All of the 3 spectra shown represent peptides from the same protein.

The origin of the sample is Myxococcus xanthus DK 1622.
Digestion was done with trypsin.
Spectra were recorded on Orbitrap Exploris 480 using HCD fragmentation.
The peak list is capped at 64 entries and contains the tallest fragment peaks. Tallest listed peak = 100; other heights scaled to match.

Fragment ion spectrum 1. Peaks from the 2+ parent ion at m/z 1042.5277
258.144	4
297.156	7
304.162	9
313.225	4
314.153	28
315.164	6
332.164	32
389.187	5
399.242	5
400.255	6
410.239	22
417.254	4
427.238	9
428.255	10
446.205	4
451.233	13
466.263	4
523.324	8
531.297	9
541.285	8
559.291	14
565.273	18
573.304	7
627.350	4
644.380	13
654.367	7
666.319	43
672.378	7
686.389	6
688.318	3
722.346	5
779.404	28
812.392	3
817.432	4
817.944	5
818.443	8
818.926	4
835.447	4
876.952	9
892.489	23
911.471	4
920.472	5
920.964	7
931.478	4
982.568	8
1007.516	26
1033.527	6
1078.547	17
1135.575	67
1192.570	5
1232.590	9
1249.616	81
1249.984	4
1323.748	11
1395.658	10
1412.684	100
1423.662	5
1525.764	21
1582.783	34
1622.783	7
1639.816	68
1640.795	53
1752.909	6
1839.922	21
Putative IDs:
- IMSLGGLYNGADLLTNFER (very strong, 99%)
Matched peaks: {"y2+": 304.16, "y3+": 451.23, "y4+": 565.27, "y5+": 666.32, "y6+": 779.40, "y7+": 892.49, "y8+": 1007.52, "y9+": 1078.55, "y10+": 1135.58, "y11+": 1249.62, "y12+": 1412.68, "y13+": 1525.76, "y14+": 1582.78, "y15+": 1639.82, "y16+": 1752.91, "y16++": 876.95, "y17+": 1839.92, "y17++": 920.47, "b3+": 332.16, "b6+": 559.29, "b7+": 672.38, "b8+": 835.45, "b12+": 1192.57, "y11-NH3+": 1232.59, "y12-NH3+": 1395.66, "y15-NH3+": 1622.78, "y17-H2O++": 911.47, "b3-H2O+": 314.15, "b4-H2O+": 427.24, "b6-H2O+": 541.29, "b7-H2O+": 654.37, "b8-H2O+": 817.43, "b9-H2O+": 931.48, "a6+": 531.30, "a7+": 644.38, "parent-H2O++": 1033.53, "int(SLG)": 258.14, "int(SLGG)": 315.16, "int(MSLG)": 389.19}

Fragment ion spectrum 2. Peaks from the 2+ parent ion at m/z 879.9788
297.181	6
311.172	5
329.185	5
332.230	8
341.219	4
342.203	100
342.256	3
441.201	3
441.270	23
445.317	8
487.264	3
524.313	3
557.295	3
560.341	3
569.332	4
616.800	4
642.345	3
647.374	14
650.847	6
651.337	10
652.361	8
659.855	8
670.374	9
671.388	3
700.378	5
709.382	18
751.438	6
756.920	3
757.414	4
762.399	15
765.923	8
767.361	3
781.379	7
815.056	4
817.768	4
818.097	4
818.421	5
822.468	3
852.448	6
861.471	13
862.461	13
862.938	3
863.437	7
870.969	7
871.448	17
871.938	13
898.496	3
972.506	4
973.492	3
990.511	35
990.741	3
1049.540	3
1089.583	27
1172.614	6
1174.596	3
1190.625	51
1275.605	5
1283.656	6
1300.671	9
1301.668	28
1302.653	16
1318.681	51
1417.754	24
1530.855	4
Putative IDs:
- DLLVQTVEVDSDLKGK (very strong, 99%)
Matched peaks: {"y3+": 332.23, "y4+": 445.32, "y5+": 560.34, "y6+": 647.37, "y7+": 762.40, "y8+": 861.47, "y9+": 990.51, "y10+": 1089.58, "y11+": 1190.63, "y12+": 1318.68, "y12++": 659.86, "y13+": 1417.75, "y13++": 709.38, "y14+": 1530.86, "y14++": 765.92, "y15++": 822.47, "b3+": 342.20, "b4+": 441.27, "b5+": 569.33, "b6+": 670.37, "b8+": 898.50, "y9-H2O+": 972.51, "y9-NH3+": 973.49, "y11-H2O+": 1172.61, "y12-H2O+": 1300.67, "y12-NH3+": 1301.67, "y12-H2O++": 650.85, "y12-NH3++": 651.34, "y13-H2O++": 700.38, "y14-H2O++": 756.92, "y14-NH3++": 757.41, "b6-H2O+": 652.36, "b7-H2O+": 751.44, "parent-H2O++": 870.97, "int(VQT-H2O)": 311.17, "int(VQT)": 329.19, "int(LVQ)": 341.22}

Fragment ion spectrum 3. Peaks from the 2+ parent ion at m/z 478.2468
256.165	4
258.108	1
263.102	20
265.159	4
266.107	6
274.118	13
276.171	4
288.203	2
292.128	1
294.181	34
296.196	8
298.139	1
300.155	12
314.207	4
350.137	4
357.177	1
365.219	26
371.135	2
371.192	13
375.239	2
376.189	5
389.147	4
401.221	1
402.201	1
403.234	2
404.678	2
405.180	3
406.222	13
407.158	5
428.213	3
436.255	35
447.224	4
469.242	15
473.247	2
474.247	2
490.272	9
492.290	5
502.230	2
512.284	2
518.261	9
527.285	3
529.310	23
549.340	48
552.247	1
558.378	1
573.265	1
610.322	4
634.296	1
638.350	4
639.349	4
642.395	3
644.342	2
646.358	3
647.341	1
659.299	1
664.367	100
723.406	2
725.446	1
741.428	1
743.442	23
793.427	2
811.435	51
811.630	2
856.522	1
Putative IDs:
- GSFDLAAFK (very strong, 99%)
Matched peaks: {"y2+": 294.18, "y3+": 365.22, "y4+": 436.26, "y5+": 549.34, "y6+": 664.37, "y7+": 811.44, "y7++": 406.22, "b3+": 292.13, "b4+": 407.16, "y2-H2O+": 276.17, "y6-H2O+": 646.36, "y6-NH3+": 647.34, "y7-H2O+": 793.43, "b3-H2O+": 274.12, "b4-H2O+": 389.15, "b5-H2O+": 502.23, "b6-H2O+": 573.27, "parent-H2O++": 469.24, "int(LAA)": 256.17, "int(FD)": 263.10, "int(DLA)": 300.16, "int(SFD)": 350.14, "int(DLAA)": 371.19, "int(FDL)": 376.19, "int(LAAF)": 403.23, "int(FDLA)": 447.22}
Looks chimeric with: VITIPGLSR, charge 2, m/z 478.30; its peaks: b3+ 314.21, y5+ 529.31, y6+ 642.40, y7+ 743.44, y8+ 856.52

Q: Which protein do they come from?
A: Peptidase, S8A (Subtilisin) subfamily (MXAN_0653, Q1DEK2).

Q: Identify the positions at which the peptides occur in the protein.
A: GSFDLAAFK (247-255), IMSLGGLYNGADLLTNFER (396-414), DLLVQTVEVDSDLKGK (567-582).

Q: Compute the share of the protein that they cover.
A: The protein has 611 residues and they cover 44 of them (7%).